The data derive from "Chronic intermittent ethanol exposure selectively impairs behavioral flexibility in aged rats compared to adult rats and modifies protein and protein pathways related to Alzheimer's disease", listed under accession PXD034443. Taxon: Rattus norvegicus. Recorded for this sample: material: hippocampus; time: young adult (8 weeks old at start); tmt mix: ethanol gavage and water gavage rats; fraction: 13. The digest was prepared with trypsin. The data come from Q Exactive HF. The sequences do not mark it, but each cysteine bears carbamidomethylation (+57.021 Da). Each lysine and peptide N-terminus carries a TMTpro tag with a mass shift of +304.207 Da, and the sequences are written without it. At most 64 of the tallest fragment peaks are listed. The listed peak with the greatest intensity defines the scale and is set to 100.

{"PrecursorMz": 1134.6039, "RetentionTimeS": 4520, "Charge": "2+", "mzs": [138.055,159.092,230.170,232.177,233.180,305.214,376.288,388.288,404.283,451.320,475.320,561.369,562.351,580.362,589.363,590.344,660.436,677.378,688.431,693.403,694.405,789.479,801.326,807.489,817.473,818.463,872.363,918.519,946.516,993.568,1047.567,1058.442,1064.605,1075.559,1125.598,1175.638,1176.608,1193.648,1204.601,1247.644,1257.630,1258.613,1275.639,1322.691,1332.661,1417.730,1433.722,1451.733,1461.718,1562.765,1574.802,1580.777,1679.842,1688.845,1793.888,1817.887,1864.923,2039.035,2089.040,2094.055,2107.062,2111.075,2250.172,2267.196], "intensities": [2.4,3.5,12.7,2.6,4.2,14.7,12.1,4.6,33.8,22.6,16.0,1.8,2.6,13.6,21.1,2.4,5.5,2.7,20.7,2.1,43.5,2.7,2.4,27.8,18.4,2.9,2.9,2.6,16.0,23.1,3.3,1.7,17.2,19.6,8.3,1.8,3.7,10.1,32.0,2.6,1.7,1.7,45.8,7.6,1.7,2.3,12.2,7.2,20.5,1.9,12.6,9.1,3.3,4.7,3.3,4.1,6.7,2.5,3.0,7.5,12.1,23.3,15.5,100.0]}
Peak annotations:
451.32: y1
580.36: y2
694.41: y3
807.49: y4
993.57: y5
1064.61: y6
1193.65: y7
1322.69: y8
1451.73: y9
1580.78: y10
1679.84: y11
1793.89: y12
1864.92: y13
404.28: b1
475.32: b2
589.36: b3
688.43: b4
817.47: b5
946.52: b6
1075.56: b7
1204.60: b8
1275.64: b9
1461.72: b10
1574.80: b11
1688.85: b12
1817.89: b13
562.35: y2-H2O
677.38: y3-NH3
789.48: y4-H2O
1175.64: y7-H2O
1433.72: y9-H2O
1562.77: y10-H2O
1257.63: b9-H2O
1258.61: b9-NH3
376.29: a1
561.37: a3
660.44: a4
918.52: a6
1047.57: a7
1176.61: a8
1247.64: a9
1125.60: precursor-H2O(2+)
159.09: imm(W)
305.21: intact tag
Best hit: VANVEEEEAWINEK
ID confidence: 99%
Alternatives: -
Chemical formula: C88[13C]14H160N20[15N]4O33
Monoisotopic mass: 2267.1931 Da
Mass error: +0.1 ppm
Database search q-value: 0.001
Observed mass: 2267.193 Da
Peptide ends: one end was not made by the enzyme
Residues the ladder does not order: none